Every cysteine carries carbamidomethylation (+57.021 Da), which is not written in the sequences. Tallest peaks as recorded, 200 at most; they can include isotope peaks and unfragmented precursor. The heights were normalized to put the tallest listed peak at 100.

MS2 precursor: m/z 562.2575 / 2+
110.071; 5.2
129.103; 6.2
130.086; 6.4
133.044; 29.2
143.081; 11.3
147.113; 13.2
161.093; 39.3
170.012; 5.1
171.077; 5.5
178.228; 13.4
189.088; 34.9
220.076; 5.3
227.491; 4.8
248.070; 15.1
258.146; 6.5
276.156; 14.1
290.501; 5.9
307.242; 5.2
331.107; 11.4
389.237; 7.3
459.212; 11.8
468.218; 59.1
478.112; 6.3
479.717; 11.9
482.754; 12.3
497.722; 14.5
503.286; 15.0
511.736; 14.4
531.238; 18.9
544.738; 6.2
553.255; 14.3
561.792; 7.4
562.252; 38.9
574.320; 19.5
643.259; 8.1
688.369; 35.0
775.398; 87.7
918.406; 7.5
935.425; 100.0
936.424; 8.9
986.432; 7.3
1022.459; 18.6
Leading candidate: TSCSNANLEK
How sure: 99%
Mods: only the fixed ones; Formula: C43H74N14O19S; Calculated monoisotopic mass: 1122.4975 Da; Intensity explained: 76%; Bond coverage: 9 of 9; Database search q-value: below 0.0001; Observed mass: 1122.500 Da
Peak identities:
| m/z | ion |
|---|---|
| 147.113 | y1 |
| 276.156 | y2 |
| 389.237 | y3 |
| 503.286 | y4 |
| 574.320 | y5 |
| 688.369 | y6 |
| 775.398 | y7 |
| 935.425 | y8 |
| 468.218 | y8(2+) |
| 1022.459 | y9 |
| 511.736 | y9(2+) |
| 189.088 | b2 |
| 129.103 | y1-18 |
| 130.086 | y1-17 |
| 258.146 | y2-18 |
| 918.406 | y8-17 |
| 459.212 | y8-18(2+) |
| 171.077 | b2-18 |
| 331.107 | b3-18 |
| 161.093 | a2 |
| 553.255 | parent-18(2+) |
| 220.076 | internal SC-28 |
| 248.070 | internal SC |
| 133.044 | C(cam) immonium |
| 936.424 | y8 isotope |

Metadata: Enzyme used for proteolysis: trypsin. Instrument: Orbitrap Fusion Lumos; fragmentation: HCD.